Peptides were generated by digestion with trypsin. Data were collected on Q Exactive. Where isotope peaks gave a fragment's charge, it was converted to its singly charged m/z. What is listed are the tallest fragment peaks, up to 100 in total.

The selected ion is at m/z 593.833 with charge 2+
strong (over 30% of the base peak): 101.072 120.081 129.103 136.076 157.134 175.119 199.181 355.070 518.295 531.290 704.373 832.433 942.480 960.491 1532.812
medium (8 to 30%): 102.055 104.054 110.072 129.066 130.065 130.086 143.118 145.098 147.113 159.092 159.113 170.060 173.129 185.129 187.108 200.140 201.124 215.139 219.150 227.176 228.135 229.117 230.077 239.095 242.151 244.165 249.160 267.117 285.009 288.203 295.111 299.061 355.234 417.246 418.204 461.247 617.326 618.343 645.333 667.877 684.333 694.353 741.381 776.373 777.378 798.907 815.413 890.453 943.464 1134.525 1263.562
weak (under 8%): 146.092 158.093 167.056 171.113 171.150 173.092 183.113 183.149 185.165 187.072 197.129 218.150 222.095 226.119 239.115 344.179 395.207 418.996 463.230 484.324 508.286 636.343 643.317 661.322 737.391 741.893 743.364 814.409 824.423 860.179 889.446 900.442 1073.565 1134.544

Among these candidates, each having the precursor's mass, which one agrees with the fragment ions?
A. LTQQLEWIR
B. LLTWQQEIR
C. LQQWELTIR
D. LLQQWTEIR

Option D. Matched b and y ions per candidate: 4 for A, 6 for B, 4 for C and 10 for D.

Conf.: firm, 99%
Marked peaks: {"101.072": "imm(Q)", "102.055": "imm(E)", "158.093": "y1-NH3", "159.092": "imm(W)", "175.119": "y1", "199.181": "a2", "227.176": "b2", "288.203": "y2", "344.179": "y5-NH3++", "355.234": "b3", "417.246": "y3", "518.295": "y4", "704.373": "y5", "815.413": "y6-NH3", "832.433": "y6", "942.480": "y7-H2O", "943.464": "y7-NH3", "960.491": "y7", "1073.565": "y8"}